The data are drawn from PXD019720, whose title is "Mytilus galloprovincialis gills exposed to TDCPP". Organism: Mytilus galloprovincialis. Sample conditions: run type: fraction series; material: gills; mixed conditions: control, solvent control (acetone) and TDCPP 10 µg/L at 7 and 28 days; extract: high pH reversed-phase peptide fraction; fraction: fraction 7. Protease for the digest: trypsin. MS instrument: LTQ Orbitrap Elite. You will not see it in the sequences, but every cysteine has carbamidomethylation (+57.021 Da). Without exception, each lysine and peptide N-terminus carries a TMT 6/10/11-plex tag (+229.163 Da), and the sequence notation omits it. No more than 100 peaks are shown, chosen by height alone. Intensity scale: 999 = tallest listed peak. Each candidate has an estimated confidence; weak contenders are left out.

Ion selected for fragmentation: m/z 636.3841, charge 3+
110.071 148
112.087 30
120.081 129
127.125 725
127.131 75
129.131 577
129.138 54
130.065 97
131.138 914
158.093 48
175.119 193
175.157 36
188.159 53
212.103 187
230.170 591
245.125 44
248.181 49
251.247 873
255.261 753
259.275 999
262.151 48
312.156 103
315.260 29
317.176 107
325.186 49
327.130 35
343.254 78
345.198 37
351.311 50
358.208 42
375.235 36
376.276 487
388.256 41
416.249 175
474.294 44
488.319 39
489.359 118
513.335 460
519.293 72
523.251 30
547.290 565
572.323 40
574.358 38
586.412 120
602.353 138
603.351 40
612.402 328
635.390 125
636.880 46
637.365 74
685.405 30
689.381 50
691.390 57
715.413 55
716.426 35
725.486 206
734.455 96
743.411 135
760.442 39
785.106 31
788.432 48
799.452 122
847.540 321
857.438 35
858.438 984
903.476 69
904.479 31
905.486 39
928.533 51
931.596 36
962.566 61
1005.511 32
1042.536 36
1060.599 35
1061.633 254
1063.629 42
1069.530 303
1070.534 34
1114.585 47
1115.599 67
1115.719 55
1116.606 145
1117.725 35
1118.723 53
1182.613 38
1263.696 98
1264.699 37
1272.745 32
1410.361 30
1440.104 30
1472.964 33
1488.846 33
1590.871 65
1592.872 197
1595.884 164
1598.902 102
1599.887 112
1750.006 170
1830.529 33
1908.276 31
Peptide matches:
- GKSDVDLVFLLSR (strong)
Mods: only the fixed ones
Calculated mass: 1906.1293 Da
Matched intensity: 30%
Bond coverage: 10 of 12
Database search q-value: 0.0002
Species: Mytilus galloprovincialis
Order not fixed by the main ion series: G1-K2, S3-D4
Peak annotations: immonium R-NH3 at 112.087, immonium F at 120.081, reporter ion at 127.125, reporter ion at 127.131, reporter ion at 129.131, reporter ion at 129.138, reporter ion at 131.138, y1-NH3 at 158.093, y1 at 175.119, tag ion at 230.170, y2-NH3 at 245.125, y2 at 262.151, y3-NH3 at 358.208, y3 at 375.235, y4 at 488.319, y6 at 734.455, y7 at 847.540, y8 at 962.566, b6 at 1060.599, y9 at 1061.633, y11 at 1263.696, y11 M+1 at 1264.699, b8 at 1272.745